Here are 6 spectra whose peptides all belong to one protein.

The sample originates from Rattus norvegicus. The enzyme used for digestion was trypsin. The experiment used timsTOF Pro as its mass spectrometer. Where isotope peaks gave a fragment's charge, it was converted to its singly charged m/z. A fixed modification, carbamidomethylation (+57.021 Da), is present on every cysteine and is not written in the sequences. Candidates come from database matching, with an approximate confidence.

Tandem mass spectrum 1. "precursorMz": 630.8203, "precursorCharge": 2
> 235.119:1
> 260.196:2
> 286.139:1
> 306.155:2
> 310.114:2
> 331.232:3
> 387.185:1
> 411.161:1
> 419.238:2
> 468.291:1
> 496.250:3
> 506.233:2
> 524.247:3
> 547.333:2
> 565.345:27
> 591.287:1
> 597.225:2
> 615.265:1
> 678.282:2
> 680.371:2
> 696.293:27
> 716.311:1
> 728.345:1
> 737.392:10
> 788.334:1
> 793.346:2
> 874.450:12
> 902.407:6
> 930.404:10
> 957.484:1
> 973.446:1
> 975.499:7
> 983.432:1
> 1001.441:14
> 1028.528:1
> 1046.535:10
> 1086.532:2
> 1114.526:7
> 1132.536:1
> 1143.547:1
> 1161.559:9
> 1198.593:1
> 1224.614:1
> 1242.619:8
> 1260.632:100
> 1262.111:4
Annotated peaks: 260.196 (y2), 331.232 (y3), 468.291 (y4), 565.345 (y5), 680.371 (y6), 737.392 (y7), 874.450 (y8), 975.499 (y9), 1046.535 (y10), 1161.559 (y11), 286.139 (b3), 387.185 (b4), 524.247 (b5), 696.293 (b7), 793.346 (b8), 930.404 (b9), 1001.441 (b10), 1114.526 (b11), 957.484 (y9-H2O), 1028.528 (y10-H2O), 1143.547 (y11-H2O), 506.233 (b5-H2O), 678.282 (b7-H2O), 983.432 (b10-H2O), 496.250 (a5), 902.407 (a9), 973.446 (a10), 1086.532 (a11), 1260.632 (precursor), 235.119 (int. PH), 306.155 (int. PHA), 310.114 (int. HGD), 411.161 (int. THGD), 419.238 (int. PHAL)
Hits:
1) VDATHGDPHALK (secure, 99%)

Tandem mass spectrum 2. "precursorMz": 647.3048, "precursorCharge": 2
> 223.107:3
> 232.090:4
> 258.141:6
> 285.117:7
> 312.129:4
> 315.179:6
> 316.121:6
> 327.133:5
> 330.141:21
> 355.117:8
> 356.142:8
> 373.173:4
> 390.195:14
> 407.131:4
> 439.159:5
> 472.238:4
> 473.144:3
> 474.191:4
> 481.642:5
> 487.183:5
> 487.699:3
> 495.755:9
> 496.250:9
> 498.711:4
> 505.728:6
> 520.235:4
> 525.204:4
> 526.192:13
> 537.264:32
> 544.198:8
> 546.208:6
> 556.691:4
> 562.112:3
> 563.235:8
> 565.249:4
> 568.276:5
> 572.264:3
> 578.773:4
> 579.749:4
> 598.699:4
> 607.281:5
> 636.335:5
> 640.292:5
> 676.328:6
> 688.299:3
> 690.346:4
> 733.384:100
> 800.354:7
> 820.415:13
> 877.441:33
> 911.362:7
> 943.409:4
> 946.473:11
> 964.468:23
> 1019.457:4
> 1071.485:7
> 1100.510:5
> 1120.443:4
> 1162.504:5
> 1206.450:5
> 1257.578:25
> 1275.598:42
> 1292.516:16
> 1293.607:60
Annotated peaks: 390.195 (y3), 537.264 (y4), 636.335 (y5), 733.384 (y6), 820.415 (y7), 877.441 (y8), 964.468 (y9), 568.276 (y11^2), 330.141 (b4), 474.191 (b6), 258.141 (y2-H2O), 373.173 (y3-NH3), 520.235 (y4-NH3), 312.129 (b4-H2O), 544.198 (b7-NH3), 1293.607 (precursor), 232.090 (int. SGS), 316.121 (int. GGNS)
Hits:
1) TGGNSGSPVFNEK (secure, 99%)

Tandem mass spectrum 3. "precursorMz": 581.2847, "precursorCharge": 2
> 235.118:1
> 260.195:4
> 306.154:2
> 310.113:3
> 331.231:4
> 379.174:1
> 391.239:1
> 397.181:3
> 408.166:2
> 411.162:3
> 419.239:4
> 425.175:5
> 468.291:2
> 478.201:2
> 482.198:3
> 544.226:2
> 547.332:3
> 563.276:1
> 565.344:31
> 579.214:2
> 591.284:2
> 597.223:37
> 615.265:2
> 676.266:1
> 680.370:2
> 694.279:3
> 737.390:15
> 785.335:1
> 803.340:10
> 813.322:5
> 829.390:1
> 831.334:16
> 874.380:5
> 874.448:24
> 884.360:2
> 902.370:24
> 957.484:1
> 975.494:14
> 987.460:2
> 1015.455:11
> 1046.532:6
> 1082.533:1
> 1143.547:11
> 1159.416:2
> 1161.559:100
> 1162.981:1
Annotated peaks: 260.195 (y2), 331.231 (y3), 468.291 (y4), 565.344 (y5), 680.370 (y6), 737.390 (y7), 874.448 (y8), 975.494 (y9), 1046.532 (y10), 425.175 (b4), 482.198 (b5), 597.223 (b6), 694.279 (b7), 831.334 (b8), 902.370 (b9), 1015.455 (b10), 957.484 (y9-H2O), 579.214 (b6-H2O), 676.266 (b7-H2O), 813.322 (b8-H2O), 884.360 (b9-H2O), 397.181 (a4), 803.340 (a8), 874.380 (a9), 987.460 (a10), 1161.559 (precursor), 235.118 (int. PH), 306.154 (int. PHA), 310.113 (int. HGD), 411.162 (int. THGD), 419.239 (int. PHAL)
Hits:
1) DATHGDPHALK (secure, 99%)

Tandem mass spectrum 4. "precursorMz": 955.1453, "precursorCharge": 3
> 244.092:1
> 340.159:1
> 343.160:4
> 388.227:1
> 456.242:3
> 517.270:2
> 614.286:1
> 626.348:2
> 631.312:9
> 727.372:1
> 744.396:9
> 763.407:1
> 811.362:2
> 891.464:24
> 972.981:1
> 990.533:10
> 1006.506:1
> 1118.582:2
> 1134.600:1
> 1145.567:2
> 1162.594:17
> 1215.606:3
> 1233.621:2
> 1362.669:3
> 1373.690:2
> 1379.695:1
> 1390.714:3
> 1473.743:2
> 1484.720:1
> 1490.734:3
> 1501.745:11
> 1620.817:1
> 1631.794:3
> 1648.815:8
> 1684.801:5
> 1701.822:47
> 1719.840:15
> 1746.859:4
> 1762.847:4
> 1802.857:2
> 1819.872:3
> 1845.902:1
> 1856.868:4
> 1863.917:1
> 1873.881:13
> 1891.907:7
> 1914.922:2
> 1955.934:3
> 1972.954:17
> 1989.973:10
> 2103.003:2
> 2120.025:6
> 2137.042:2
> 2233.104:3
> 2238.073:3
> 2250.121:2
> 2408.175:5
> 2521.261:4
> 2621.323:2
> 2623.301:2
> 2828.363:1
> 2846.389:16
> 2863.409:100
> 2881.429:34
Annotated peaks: 388.227 (y3), 517.270 (y4), 631.312 (y5), 744.396 (y6), 891.464 (y7), 990.533 (y8), 1118.582 (y10), 1379.695 (y12), 1490.734 (y13), 1701.822 (y15), 1914.922 (y18), 2238.073 (y20), 2408.175 (y22), 2521.261 (y23), 244.092 (b2), 343.160 (b3), 456.242 (b4), 626.348 (b6), 763.407 (b7), 1006.506 (b9), 1162.594 (b11), 1373.690 (b13), 1484.720 (b14), 1631.794 (b15), 1802.857 (b17), 1873.881 (b18), 1972.954 (b19), 2120.025 (b20), 2233.104 (b21), 614.286 (y5-NH3), 727.372 (y6-NH3), 1215.606 (y11-NH3), 1362.669 (y12-NH3), 1684.801 (y15-NH3), 1145.567 (b11-NH3), 1856.868 (b18-NH3), 1955.934 (b19-NH3), 2103.003 (b20-NH3), 1134.600 (a11), 1845.902 (a18), 2863.409 (precursor)
Hits:
1) NEVIGIHWGGVPNE[Dehydrated]FNGAVFINENVR (probable, 90%)

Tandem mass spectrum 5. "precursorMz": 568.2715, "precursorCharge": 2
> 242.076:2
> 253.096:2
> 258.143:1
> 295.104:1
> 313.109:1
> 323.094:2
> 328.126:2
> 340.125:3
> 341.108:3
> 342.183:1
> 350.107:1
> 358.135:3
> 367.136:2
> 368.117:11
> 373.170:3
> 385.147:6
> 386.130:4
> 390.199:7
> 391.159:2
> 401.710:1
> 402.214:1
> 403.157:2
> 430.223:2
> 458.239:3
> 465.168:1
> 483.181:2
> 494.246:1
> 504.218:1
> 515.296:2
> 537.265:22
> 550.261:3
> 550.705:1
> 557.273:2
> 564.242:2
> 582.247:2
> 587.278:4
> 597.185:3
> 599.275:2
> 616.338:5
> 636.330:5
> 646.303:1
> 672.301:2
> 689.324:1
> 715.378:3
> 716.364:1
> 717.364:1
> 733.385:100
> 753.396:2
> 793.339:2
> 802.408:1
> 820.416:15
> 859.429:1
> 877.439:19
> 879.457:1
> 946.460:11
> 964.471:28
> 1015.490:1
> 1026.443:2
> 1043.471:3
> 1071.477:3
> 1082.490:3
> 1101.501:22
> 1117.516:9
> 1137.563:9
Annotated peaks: 390.199 (y3), 537.265 (y4), 636.330 (y5), 733.385 (y6), 820.416 (y7), 877.439 (y8), 964.471 (y9), 403.157 (b5), 599.275 (b7), 258.143 (y2-H2O), 373.170 (y3-NH3), 715.378 (y6-H2O), 716.364 (y6-NH3), 802.408 (y7-H2O), 401.710 (y7-H2O^2), 859.429 (y8-H2O), 946.460 (y9-H2O), 242.076 (b3-NH3), 385.147 (b5-H2O), 386.130 (b5-NH3), 483.181 (b6-NH3), 582.247 (b7-NH3), 391.159 (int. FNE), 458.239 (int. PVFN), 587.278 (int. PVFNE)
Hits:
1) GNSGSPVFNEK (secure, 99%)

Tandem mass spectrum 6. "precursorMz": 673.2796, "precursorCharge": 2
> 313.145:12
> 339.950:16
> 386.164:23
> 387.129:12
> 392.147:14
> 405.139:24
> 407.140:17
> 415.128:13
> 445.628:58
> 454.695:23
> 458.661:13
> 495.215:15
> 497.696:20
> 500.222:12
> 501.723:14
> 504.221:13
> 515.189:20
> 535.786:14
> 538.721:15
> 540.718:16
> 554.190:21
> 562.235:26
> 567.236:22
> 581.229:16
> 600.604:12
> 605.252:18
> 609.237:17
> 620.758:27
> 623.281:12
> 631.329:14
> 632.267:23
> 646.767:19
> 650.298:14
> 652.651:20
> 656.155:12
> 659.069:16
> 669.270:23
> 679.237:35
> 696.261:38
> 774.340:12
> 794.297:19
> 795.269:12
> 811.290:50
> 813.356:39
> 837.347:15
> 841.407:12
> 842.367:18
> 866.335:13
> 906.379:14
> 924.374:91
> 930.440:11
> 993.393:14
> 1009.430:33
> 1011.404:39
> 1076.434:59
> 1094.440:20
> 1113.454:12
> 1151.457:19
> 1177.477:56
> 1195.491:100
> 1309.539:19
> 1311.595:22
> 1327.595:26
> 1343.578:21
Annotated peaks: 650.298 (y7), 813.356 (y8), 405.139 (b4), 696.261 (b6), 811.290 (b7), 924.374 (b8), 1011.404 (b9), 387.129 (b4-H2O), 515.189 (b5-H2O), 632.267 (b6-CH4SO), 679.237 (b6-NH3), 993.393 (b9-H2O), 1094.440 (b10-H2O), 1195.491 (b11-H2O), 554.190 (int. M[Oxidation]QYD)
Hits:
1) GEAM[Oxidation]QYDLSTTGG (secure, 99%)

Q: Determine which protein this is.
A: Glutamyl endopeptidase (sspA, P0C1U8, Staphylococcus aureus).

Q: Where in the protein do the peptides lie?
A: VDATHGDPHALK (121-132), DATHGDPHALK (122-132), GEAMQYDLSTTGG (223-235), TGGNSGSPVFNEK (233-245), GNSGSPVFNEK (235-245), NEVIGIHWGGVPNEFNGAVFINENVR (246-271).

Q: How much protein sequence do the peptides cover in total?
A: 18% of the protein: 61 of 336 residues.